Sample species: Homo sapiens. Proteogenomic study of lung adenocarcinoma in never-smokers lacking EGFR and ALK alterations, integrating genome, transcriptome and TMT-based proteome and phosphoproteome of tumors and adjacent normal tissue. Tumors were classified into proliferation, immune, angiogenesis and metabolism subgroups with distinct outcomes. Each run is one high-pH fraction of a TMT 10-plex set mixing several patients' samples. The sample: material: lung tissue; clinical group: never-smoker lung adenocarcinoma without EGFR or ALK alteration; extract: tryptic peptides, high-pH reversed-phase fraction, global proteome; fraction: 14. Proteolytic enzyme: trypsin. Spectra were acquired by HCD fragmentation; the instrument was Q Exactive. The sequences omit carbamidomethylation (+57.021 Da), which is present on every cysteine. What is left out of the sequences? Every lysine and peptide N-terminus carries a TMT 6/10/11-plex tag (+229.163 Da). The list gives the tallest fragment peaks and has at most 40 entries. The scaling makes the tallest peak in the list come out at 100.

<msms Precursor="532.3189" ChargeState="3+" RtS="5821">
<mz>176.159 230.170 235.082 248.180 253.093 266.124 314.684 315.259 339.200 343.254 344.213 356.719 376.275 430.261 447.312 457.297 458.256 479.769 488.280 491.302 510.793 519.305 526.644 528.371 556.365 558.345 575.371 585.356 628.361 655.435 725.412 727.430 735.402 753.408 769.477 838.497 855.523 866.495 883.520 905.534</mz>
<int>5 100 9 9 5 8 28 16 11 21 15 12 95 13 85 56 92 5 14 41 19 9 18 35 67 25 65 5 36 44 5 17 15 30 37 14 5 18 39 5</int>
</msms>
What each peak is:
230.170	cleaved tag
376.275	y1
447.312	y2
556.365	b3
575.371	y3
457.297	b2
655.435	b4
883.520	b6
769.477	b5
528.371	a3
558.345	y3-NH3
343.254	b1
510.793	b7^2
866.495	b6-NH3
526.644	parent-NH3^3
315.259	a1
356.719	y4^2
266.124	internal HQ
855.523	a6
Candidate: INVVNNHQAK (secure, 99%)
Modifications: only the fixed ones | Elemental formula: C64[13C]8H121N19[15N]2O19 | Matched intensity: 67% | Bonds covered: 9 of 9 | Protein: Polymerase delta-interacting protein 3 (POLDIP3, Q9BY77) | Residues: 169-178 | Measured neutral mass: 1593.935 Da